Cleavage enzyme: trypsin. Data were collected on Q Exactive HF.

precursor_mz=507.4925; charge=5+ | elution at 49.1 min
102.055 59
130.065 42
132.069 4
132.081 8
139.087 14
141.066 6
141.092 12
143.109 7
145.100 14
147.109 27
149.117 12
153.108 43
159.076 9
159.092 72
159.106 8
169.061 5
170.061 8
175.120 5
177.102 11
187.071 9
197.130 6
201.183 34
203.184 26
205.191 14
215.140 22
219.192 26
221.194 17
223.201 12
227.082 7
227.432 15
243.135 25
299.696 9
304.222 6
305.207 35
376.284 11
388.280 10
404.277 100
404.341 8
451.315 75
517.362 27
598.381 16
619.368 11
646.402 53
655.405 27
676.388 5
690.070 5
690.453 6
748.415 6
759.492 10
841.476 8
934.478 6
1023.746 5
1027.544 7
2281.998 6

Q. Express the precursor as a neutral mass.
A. Result 2532.426 Da; calc: (m/z − 1.00728) × 5.

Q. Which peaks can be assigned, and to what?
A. 404.28 b1, 451.32 y1, 159.09 W immonium, 102.06 E immonium, 646.40 b3, 517.36 b2, 655.41 y3, 598.38 y2, 619.37 int(GEK[+304.2054]), 376.28 a1, 759.49 b4, 187.07 int(EG), 299.70 y2^2, 159.08 int(EG-CO), 841.48 y4, 1027.54 y6, 169.06 int(EG-H2O), 676.39 int(GEK[+304.2054]G)

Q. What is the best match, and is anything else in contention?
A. [+304.2054]-VLELEGEK[+304.2054]GEWGFK[+304.2054], very strong